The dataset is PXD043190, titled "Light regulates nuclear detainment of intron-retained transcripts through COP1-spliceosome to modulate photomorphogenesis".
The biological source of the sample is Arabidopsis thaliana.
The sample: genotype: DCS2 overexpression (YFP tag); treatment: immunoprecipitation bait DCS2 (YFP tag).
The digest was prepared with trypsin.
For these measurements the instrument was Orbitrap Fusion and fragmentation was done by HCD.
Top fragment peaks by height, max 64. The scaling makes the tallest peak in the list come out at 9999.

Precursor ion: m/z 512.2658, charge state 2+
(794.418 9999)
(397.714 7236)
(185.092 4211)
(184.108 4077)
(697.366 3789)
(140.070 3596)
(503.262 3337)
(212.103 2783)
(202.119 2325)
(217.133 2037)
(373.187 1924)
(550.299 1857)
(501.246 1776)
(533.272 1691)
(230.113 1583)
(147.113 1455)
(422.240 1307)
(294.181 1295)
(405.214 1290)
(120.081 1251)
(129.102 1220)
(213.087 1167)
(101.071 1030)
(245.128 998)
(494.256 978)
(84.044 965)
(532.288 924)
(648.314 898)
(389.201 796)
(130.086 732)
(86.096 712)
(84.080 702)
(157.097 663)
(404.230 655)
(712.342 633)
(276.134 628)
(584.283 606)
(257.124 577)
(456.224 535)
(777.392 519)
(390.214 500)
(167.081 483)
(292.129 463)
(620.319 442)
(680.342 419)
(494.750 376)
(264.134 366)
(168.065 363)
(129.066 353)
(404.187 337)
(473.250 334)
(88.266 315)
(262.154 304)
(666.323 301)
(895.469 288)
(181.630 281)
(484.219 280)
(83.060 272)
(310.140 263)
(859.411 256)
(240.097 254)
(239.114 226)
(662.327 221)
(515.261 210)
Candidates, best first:
* QTPFQQFK, high, 99%
Mass error: -1.4 ppm
Explained intensity: 75%
Neutral mass: 1022.517 Da
Residues the ladder does not order: none
Annotation: y(6) = 794.418 | y(6)²⁺ = 397.714 | y(5) = 697.366 | precursor-H2O²⁺ = 503.262 | b(2)-H2O = 212.103 | a(2) = 202.119 | int PF-CO = 217.133 | int PFQ = 373.187 | y(4) = 550.299 | int PFQQ = 501.246 | y(4)-NH3 = 533.272 | b(2) = 230.113 | y(1) = 147.113 | y(3) = 422.240 | y(2) = 294.181 | y(3)-NH3 = 405.214 | imm F = 120.081 | y(1)-H2O = 129.102 | b(2)-NH3 = 213.087 | a(1) = 101.071 | int PF = 245.128 | imm Q-NH3 = 84.044 | y(4)-H2O = 532.288 | int PFQQF = 648.314 | y(6)-NH3²⁺ = 389.201 | y(1)-NH3 = 130.086 | imm K-NH3 = 84.080 | y(3)-H2O = 404.230 | b(6)-H2O = 712.342 | int FQ = 276.134 | b(5)-H2O = 584.283 | int QQ = 257.124 | b(4)-H2O = 456.224 | y(6)-NH3 = 777.392 | y(5)-NH3 = 680.342 | y(7) = 895.469 | b(3)-NH3 = 310.140 | b(7)-H2O = 859.411